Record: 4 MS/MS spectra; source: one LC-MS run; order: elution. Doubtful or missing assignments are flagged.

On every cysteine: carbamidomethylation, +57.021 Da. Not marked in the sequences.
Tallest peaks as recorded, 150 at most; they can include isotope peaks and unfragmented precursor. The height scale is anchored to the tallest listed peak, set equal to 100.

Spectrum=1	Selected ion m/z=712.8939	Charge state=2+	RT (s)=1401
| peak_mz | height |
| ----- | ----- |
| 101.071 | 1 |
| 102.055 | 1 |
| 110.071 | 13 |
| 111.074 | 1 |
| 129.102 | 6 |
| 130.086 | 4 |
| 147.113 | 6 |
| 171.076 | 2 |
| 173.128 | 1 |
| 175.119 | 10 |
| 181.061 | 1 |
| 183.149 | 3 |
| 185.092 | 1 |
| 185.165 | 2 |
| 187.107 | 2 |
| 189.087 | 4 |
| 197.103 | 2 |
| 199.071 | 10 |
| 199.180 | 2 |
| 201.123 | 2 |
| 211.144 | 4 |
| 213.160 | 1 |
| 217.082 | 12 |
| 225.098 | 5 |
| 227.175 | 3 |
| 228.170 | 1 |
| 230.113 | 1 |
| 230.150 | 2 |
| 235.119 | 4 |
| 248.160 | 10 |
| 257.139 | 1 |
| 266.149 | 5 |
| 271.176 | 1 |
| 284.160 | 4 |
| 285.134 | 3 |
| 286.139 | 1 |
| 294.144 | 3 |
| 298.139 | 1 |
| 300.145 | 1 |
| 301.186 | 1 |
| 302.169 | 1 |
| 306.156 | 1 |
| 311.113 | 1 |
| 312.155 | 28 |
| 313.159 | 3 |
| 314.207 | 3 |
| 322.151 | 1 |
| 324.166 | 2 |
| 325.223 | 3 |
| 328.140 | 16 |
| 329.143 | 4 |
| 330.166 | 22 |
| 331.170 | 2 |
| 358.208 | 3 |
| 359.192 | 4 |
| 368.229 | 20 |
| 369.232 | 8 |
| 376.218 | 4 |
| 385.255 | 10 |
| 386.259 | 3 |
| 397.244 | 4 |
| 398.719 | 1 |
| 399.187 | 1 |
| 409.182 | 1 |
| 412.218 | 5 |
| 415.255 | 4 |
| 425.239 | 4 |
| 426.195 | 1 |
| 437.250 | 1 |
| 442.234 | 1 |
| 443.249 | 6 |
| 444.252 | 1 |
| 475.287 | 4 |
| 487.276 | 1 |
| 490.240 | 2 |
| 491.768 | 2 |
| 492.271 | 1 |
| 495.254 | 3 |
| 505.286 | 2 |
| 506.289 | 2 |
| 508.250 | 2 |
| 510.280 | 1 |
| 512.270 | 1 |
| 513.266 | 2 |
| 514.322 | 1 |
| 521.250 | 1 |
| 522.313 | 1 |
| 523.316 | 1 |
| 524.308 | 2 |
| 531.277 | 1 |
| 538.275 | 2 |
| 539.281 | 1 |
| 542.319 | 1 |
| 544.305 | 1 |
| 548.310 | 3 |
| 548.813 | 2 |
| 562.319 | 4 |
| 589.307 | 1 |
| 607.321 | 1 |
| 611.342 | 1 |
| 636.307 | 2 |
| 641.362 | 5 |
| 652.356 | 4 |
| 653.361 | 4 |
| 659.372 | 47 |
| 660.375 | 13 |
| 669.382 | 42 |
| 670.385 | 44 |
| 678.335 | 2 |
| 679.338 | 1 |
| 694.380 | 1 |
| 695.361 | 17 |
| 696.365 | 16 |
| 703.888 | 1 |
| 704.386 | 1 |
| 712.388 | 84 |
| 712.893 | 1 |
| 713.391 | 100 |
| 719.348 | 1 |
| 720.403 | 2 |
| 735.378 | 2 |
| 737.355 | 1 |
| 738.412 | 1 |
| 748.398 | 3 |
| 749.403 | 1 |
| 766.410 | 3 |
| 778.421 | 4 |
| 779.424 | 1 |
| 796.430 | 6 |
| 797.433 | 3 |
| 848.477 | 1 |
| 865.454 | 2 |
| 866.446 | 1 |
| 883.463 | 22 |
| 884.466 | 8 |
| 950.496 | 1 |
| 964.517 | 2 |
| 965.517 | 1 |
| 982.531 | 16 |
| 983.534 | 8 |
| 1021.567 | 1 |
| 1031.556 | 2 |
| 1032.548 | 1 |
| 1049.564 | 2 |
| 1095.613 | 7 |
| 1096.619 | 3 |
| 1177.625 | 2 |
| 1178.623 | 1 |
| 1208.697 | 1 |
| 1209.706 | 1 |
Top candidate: ESLLVSHPSVQTK, probability 99%
Calculated monoisotopic mass: 1423.7671 Da
Bond coverage: 11 of 12
Species: Homo sapiens
Residues whose order the peaks leave open: E1-S2
Annotation:
* 101.071 = imm(Q)
* 102.055 = a1
* 110.071 = imm(H)
* 111.074 = imm(H) iso1
* 129.102 = y1-H2O
* 130.086 = y1-NH3
* 147.113 = y1
* 173.128 = int SL-CO
* 185.092 = int PS
* 185.165 = int LV-CO
* 187.107 = int VS
* 189.087 = a2
* 197.103 = int SH-CO
* 199.071 = b2-H2O
* 199.180 = int LL-CO
* 201.123 = int SL
* 213.160 = int LV
* 217.082 = b2
* 225.098 = int SH
* 227.175 = int LL
* 230.113 = int QT
* 230.150 = y2-H2O
* 235.119 = int HP
* 248.160 = y2
* 266.149 = int PSV-H2O
* 284.160 = int PSV
* 302.169 = a3
* 306.156 = int VSH-H2O
* 312.155 = b3-H2O
* 313.159 = b3-H2O iso1
* 314.207 = int SLL
* 322.151 = int SHP
* 324.166 = int VSH
* 330.166 = b3
* 331.170 = b3 iso1
* 358.208 = y3-H2O
* 359.192 = y3-NH3
* 376.218 = y3
* 398.719 = y7^2
* 409.182 = int SHPS
* 412.218 = int PSVQ
* 415.255 = a4
* 425.239 = b4-H2O
* 437.250 = int LVSH
* 442.234 = y8^2
* 443.249 = b4
* 444.252 = b4 iso1
* 475.287 = y4
* 491.768 = y9^2
* 492.271 = y9^2 iso1
* 513.266 = int PSVQT
* 514.322 = a5
* 524.308 = b5-H2O
* 542.319 = b5
* 544.305 = y5-H2O
* 548.310 = y10^2
* 548.813 = y10^2 iso1
* 562.319 = y5
* 589.307 = b11^2
* 611.342 = b6-H2O
* 641.362 = y6-H2O
* 659.372 = y6
* 660.375 = y6 iso1
* 703.888 = p-H2O^2
* 704.386 = p-H2O^2 iso1
* 712.893 = p^2
* 738.412 = a7
* 748.398 = b7-H2O
* 749.403 = b7-H2O iso1
* 766.410 = b7
* 778.421 = y7-H2O
* 779.424 = y7-H2O iso1
* 796.430 = y7
* 797.433 = y7 iso1
* 865.454 = y8-H2O
* 883.463 = y8
* 884.466 = y8 iso1
* 950.496 = b9
* 964.517 = y9-H2O
* 965.517 = y9-H2O iso1
* 982.531 = y9
* 983.534 = y9 iso1
* 1021.567 = a10
* 1031.556 = b10-H2O
* 1049.564 = b10
* 1095.613 = y10
* 1096.619 = y10 iso1
* 1177.625 = b11
* 1178.623 = b11 iso1
* 1208.697 = y11
* 1209.706 = y11 iso1

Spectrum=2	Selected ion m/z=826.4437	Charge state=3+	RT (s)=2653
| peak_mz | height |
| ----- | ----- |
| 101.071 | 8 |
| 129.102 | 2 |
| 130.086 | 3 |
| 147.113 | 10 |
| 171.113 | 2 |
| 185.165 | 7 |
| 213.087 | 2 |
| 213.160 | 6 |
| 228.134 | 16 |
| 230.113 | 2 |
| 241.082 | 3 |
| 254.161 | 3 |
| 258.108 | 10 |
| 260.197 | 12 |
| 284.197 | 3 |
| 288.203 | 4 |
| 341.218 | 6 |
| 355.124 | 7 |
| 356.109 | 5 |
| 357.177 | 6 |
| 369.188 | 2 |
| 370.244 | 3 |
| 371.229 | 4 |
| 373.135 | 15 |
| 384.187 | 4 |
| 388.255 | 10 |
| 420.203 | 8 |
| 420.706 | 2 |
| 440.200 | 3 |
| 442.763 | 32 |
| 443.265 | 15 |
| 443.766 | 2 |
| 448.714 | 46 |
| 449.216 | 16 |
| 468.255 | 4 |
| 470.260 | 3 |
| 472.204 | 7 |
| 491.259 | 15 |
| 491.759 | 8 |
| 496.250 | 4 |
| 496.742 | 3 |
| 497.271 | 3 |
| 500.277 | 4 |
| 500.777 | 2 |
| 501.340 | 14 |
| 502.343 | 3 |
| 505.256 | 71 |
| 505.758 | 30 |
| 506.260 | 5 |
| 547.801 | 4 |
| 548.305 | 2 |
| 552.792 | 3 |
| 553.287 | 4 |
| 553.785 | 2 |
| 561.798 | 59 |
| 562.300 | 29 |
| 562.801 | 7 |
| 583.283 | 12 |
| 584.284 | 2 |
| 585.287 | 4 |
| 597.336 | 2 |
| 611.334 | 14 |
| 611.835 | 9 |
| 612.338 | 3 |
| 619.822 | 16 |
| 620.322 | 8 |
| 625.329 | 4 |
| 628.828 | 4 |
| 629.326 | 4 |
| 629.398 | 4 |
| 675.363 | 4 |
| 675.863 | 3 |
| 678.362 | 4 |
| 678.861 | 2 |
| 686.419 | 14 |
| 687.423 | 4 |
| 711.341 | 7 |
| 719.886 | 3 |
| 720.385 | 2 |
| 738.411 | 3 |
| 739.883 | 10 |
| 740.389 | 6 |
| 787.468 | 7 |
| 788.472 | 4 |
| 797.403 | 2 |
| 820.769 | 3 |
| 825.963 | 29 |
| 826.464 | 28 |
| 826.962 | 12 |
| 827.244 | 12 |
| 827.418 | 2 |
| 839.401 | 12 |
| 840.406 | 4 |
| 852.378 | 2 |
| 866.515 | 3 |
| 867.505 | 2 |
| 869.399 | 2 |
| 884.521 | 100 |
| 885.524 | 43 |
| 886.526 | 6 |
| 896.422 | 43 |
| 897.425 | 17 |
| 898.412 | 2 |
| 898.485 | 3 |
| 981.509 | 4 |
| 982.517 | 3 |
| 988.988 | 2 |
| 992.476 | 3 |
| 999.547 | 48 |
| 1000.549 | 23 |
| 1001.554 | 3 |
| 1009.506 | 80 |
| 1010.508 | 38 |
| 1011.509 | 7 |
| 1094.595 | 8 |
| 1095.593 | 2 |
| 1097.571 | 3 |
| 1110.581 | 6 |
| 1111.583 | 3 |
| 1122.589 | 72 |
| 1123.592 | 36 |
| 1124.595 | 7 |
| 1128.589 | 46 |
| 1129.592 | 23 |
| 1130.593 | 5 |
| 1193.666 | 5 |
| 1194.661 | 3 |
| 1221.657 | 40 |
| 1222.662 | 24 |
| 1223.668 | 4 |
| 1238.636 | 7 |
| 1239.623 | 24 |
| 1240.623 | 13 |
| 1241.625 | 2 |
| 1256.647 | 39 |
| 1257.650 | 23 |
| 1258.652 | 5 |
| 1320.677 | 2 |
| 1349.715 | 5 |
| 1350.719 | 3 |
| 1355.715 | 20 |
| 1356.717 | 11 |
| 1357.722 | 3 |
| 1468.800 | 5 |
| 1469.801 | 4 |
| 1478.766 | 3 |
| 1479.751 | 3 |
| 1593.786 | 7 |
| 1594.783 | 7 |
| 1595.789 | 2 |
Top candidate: RPDVDQQGLLVQEDPTGQLQLK, probability 99%
Calculated monoisotopic mass: 2476.2922 Da
Bond coverage: 20 of 21
Species: Homo sapiens
Residues whose order the peaks leave open: R1-P2
Annotation:
* 101.071 = imm(Q)
* 129.102 = y1-H2O
* 130.086 = y1-NH3
* 147.113 = y1
* 171.113 = int GL
* 185.165 = int LV-CO
* 213.087 = int PD
* 213.160 = int LV
* 228.134 = int VQ
* 230.113 = int QE-CO
* 254.161 = b2
* 258.108 = int QE
* 260.197 = y2
* 284.197 = int GLL
* 341.218 = int LVQ
* 355.124 = int QED-H2O
* 357.177 = int VQE
* 369.188 = b3
* 370.244 = y3-H2O
* 371.229 = y3-NH3
* 373.135 = int QED
* 384.187 = int PTGQ
* 388.255 = y3
* 420.203 = b7^2
* 420.706 = b7^2 iso1
* 440.200 = b8-NH3^2
* 442.763 = y8^2
* 443.265 = y8^2 iso1
* 443.766 = y8^2 iso2
* 448.714 = b8^2
* 449.216 = b8^2 iso1
* 468.255 = b4
* 470.260 = int LVQE
* 472.204 = int VQED
* 496.250 = b9-H2O^2
* 496.742 = b9-NH3^2
* 497.271 = int PTGQL
* 500.277 = y9^2
* 500.777 = y9^2 iso1
* 501.340 = y4
* 502.343 = y4 iso1
* 505.256 = b9^2
* 505.758 = b9^2 iso1
* 506.260 = b9^2 iso2
* 552.792 = b10-H2O^2
* 553.287 = b10-NH3^2
* 553.785 = b10-NH3^2 iso1
* 561.798 = b10^2
* 562.300 = b10^2 iso1
* 562.801 = b10^2 iso2
* 583.283 = b5
* 584.284 = b5 iso1
* 611.334 = b11^2
* 611.835 = b11^2 iso1
* 612.338 = b11^2 iso2
* 619.822 = y11-H2O^2
* 620.322 = y11-H2O^2 iso1
* 625.329 = int PTGQLQ
* 628.828 = y11^2
* 629.326 = y11^2 iso1
* 629.398 = y5
* 675.363 = b12^2
* 675.863 = b12^2 iso1
* 678.362 = y12^2
* 678.861 = y12^2 iso1
* 686.419 = y6
* 687.423 = y6 iso1
* 711.341 = b6
* 739.883 = b13^2
* 740.389 = b13^2 iso1
* 787.468 = y7
* 788.472 = y7 iso1
* 797.403 = b14^2
* 820.769 = p-NH3^3
* 839.401 = b7
* 840.406 = b7 iso1
* 866.515 = y8-H2O
* 884.521 = y8
* 885.524 = y8 iso1
* 886.526 = y8 iso2
* 896.422 = b8
* 897.425 = b8 iso1
* 981.509 = a9
* 982.517 = a9 iso1
* 988.988 = b18^2
* 992.476 = b9-NH3
* 999.547 = y9
* 1000.549 = y9 iso1
* 1001.554 = y9 iso2
* 1009.506 = b9
* 1010.508 = b9 iso1
* 1011.509 = b9 iso2
* 1094.595 = a10
* 1095.593 = a10 iso1
* 1110.581 = y10-H2O
* 1111.583 = y10-H2O iso1
* 1122.589 = b10
* 1123.592 = b10 iso1
* 1124.595 = b10 iso2
* 1128.589 = y10
* 1129.592 = y10 iso1
* 1130.593 = y10 iso2
* 1193.666 = a11
* 1194.661 = a11 iso1
* 1221.657 = b11
* 1222.662 = b11 iso1
* 1223.668 = b11 iso2
* 1238.636 = y11-H2O
* 1239.623 = y11-NH3
* 1240.623 = y11-NH3 iso1
* 1241.625 = y11-NH3 iso2
* 1256.647 = y11
* 1257.650 = y11 iso1
* 1258.652 = y11 iso2
* 1349.715 = b12
* 1350.719 = b12 iso1
* 1355.715 = y12
* 1356.717 = y12 iso1
* 1357.722 = y12 iso2
* 1468.800 = y13
* 1469.801 = y13 iso1
* 1478.766 = b13
* 1593.786 = b14
* 1594.783 = b14 iso1
* 1595.789 = b14 iso2

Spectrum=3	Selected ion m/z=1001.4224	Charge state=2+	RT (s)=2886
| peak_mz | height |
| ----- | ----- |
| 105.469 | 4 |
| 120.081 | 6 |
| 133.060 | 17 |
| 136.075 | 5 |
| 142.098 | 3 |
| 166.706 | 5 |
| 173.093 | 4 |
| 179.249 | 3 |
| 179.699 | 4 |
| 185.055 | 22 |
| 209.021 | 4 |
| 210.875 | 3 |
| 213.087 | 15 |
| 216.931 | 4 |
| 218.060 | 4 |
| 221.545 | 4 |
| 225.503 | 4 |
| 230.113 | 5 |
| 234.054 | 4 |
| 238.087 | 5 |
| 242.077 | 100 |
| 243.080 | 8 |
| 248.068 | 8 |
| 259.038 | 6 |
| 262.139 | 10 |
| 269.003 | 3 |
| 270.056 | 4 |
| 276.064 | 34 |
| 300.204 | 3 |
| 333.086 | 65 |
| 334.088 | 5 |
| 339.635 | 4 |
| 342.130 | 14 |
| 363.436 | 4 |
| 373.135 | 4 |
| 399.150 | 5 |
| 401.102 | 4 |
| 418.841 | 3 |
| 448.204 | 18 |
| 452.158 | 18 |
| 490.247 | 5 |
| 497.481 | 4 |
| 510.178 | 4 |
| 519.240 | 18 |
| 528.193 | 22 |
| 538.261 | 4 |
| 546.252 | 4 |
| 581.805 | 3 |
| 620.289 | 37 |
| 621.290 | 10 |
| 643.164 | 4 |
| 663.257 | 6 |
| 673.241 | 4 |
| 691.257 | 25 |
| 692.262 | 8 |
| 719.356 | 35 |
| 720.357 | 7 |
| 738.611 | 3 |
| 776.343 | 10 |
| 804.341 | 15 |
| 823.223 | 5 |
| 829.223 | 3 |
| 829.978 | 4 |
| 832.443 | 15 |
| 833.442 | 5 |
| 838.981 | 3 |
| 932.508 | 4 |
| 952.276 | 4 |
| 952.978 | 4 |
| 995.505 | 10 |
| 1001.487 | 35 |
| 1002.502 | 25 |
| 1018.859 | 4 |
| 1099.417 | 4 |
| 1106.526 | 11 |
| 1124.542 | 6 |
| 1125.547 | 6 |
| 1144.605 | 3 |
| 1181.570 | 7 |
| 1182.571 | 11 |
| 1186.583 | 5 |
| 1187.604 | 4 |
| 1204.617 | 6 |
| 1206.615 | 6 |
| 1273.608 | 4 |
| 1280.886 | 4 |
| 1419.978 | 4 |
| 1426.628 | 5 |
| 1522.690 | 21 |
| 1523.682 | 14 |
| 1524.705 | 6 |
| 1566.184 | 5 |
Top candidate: DCGFPDEGEYIVTAGQ(deam)DK, probability 99%
Calculated monoisotopic mass: 2000.8310 Da
Bond coverage: 12 of 17
Species: Homo sapiens
Residues whose order the peaks leave open: D1-C2, P5-E7, G15-Q16, D17-K18
Annotation:
* 120.081 = imm(F)
* 136.075 = imm(Y)
* 230.113 = int TAG
* 248.068 = a2
* 262.139 = y2
* 276.064 = b2
* 333.086 = b3
* 334.088 = b3 iso1
* 342.130 = int PDE
* 373.135 = int AGQ(deam)D
* 399.150 = int PDEG
* 448.204 = y4
* 519.240 = y5
* 528.193 = int PDEGE
* 620.289 = y6
* 621.290 = y6 iso1
* 691.257 = int PDEGEY
* 692.262 = int PDEGEY iso1
* 719.356 = y7
* 720.357 = y7 iso1
* 832.443 = y8
* 833.442 = y8 iso1
* 995.505 = y9
* 1106.526 = y10-H2O
* 1124.542 = y10
* 1125.547 = y10 iso1
* 1181.570 = y11
* 1522.690 = y14
* 1523.682 = y14 iso1

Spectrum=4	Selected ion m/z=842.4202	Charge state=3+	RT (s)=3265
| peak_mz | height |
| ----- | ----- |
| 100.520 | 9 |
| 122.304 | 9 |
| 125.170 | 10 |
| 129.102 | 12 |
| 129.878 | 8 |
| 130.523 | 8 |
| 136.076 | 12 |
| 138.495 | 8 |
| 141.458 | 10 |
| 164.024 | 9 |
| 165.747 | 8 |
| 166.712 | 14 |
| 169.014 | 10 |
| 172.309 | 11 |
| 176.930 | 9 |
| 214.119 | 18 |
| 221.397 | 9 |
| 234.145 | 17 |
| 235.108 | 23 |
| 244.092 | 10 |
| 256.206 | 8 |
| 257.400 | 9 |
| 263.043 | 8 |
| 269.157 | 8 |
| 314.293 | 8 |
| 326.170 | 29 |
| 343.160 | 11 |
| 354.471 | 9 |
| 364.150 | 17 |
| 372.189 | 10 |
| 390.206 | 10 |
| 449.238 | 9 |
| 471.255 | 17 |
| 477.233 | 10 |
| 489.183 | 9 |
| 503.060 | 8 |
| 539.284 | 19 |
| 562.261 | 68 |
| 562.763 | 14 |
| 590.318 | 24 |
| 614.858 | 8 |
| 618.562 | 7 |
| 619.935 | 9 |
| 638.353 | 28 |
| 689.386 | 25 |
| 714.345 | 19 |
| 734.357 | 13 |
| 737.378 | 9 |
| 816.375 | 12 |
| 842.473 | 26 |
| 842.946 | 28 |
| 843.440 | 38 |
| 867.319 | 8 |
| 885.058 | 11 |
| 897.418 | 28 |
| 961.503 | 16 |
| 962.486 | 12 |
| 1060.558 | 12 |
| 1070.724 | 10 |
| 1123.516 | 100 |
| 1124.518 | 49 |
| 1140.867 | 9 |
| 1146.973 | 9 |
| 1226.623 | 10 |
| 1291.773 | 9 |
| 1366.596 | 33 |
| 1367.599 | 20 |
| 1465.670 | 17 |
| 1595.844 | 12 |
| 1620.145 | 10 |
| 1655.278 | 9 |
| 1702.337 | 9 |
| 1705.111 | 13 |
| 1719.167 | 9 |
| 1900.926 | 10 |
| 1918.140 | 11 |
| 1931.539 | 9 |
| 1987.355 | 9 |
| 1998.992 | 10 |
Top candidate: YAELLVSQGVVN(deam)QPEYEEEISK, probability 65% / YAELLVSQGVVNQ(deam)PEYEEEISK, probability 35%
Species: Homo sapiens
Annotation (top candidate):
* 129.102 = y1-H2O
* 136.076 = imm(Y)
* 234.145 = y2
* 235.108 = b2
* 343.160 = int VN(deam)Q
* 364.150 = b3
* 372.189 = int VSQG
* 449.238 = a4
* 477.233 = b4
* 562.261 = y9^2
* 562.763 = y9^2 iso1
* 590.318 = b5
* 689.386 = b6
* 734.357 = y6
* 897.418 = y7
* 961.503 = b9
* 1060.558 = b10
* 1123.516 = y9
* 1124.518 = y9 iso1
* 1366.596 = y11
* 1367.599 = y11 iso1
* 1465.670 = y12

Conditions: Origin (species): Homo sapiens. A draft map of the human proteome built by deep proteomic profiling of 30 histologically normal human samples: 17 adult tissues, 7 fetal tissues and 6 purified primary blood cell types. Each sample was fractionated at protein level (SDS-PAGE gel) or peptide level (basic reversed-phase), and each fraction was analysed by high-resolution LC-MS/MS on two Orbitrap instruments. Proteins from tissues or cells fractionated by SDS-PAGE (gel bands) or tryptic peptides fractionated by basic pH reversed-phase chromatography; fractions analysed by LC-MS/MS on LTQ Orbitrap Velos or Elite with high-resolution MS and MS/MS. Recorded for this sample: clinical group: histologically normal; time: adult; material: heart; extract: basic reversed-phase peptide fractionation; method: basic reversed-phase fractionation, LTQ Orbitrap Velos; fraction: 04. Enzymatic digestion was performed using trypsin. Method used for fragmentation: HCD.